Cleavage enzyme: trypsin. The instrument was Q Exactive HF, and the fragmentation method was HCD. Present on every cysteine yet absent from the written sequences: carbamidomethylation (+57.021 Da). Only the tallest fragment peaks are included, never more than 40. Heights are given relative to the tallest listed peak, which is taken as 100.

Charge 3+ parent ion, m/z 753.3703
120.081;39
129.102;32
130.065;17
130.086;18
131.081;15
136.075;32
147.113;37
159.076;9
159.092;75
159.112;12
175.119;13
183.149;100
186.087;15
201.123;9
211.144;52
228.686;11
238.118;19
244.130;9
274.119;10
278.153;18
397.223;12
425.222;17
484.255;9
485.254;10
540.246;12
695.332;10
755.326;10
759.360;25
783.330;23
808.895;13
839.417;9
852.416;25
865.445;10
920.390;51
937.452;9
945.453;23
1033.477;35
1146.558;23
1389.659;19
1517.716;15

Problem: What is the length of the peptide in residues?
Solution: Number of residues: 20.

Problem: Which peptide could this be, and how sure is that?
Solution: GTPLWSVGAGWLIHNEDFMK
Chance of being right: 99%

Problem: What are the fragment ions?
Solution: internal-PL-CO 183.149 | immonium W 159.092 | internal-PL 211.144 | y7 920.390 | immonium F 120.081 | y1 147.113 | y8 1033.477 | y1-H2O 129.102 | y13^2 759.360 | y15^2 852.416 | y16^2 945.453 | y6 783.330 | y9 1146.558 | b3-H2O 238.118 | y11 1389.659 | y1-NH3 130.086 | y2 278.153 | y3 425.222 | a2 131.081 | internal-GAG 186.087 | y13 1517.716 | y14^2 808.895 | y4 540.246 | internal-PLW 397.223 | internal-WS 274.119 | y11^2 695.332 | b2 159.076 | internal-PLWS 484.255 | internal-SVG 244.130

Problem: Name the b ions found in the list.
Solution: b2.

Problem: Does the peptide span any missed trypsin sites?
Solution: No site was missed.